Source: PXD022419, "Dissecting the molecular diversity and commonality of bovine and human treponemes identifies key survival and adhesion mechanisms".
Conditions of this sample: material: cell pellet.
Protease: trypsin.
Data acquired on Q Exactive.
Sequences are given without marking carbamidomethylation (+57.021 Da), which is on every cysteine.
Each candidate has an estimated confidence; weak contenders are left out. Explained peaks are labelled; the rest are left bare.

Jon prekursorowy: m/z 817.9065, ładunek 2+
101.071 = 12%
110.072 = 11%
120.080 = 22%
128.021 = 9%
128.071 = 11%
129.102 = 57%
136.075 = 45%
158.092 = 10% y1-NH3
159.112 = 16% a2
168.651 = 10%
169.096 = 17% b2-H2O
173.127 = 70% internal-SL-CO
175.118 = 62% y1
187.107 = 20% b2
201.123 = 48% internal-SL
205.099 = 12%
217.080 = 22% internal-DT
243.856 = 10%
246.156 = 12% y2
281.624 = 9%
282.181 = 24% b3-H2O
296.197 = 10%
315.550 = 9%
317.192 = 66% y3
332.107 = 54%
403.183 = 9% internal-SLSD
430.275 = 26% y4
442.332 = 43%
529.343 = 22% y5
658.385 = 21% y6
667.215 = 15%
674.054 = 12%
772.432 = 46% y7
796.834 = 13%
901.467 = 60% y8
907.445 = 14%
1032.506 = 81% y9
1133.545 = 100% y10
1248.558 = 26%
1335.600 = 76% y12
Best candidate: VSLSDTMENEVIAAR, very strong
From protein: 4-hydroxy-3-methylbut-2-en-1-yl diphosphate synthase (flavodoxin) (ispG, A0AA87TEH9)
Protein positions: 248-262
Residues the ladder does not order: V1-S2, S4-D5